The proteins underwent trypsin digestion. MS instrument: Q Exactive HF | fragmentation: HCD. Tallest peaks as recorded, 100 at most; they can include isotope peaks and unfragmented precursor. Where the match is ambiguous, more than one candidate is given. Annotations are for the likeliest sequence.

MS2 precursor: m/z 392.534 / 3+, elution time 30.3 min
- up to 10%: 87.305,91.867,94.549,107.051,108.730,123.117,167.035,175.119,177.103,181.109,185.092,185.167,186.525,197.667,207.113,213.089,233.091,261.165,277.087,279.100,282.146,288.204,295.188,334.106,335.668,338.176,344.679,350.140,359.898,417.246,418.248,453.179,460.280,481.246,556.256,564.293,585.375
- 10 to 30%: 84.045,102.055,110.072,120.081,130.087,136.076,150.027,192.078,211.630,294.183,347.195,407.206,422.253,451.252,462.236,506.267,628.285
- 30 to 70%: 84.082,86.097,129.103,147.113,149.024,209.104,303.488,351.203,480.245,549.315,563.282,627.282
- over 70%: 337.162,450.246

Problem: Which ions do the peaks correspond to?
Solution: 147.11 is y1; 294.18 is y2; 351.20 is y3; 480.25 is y4; 627.28 is y5; 209.10 is b2; 337.16 is b3; 450.25 is b4; 549.32 is b5; 129.10 is y1-H2O; 130.09 is y1-NH3; 462.24 is y4-H2O; 563.28 is y5-CH4SO; 181.11 is a2; 422.25 is a4; 277.09 is int(M[+15.9949]E); 334.11 is int(M[+15.9949]EG); 84.05 is imm E-H2O; 84.08 is imm K-NH3; 86.10 is imm L/I; 102.06 is imm E; 110.07 is imm H; 120.08 is imm F; 295.19 is y2+i; 451.25 is b4+i; 481.25 is y4+i; 628.29 is y5+i

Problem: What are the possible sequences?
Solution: AHQLVM[+15.9949]EGFK, near certain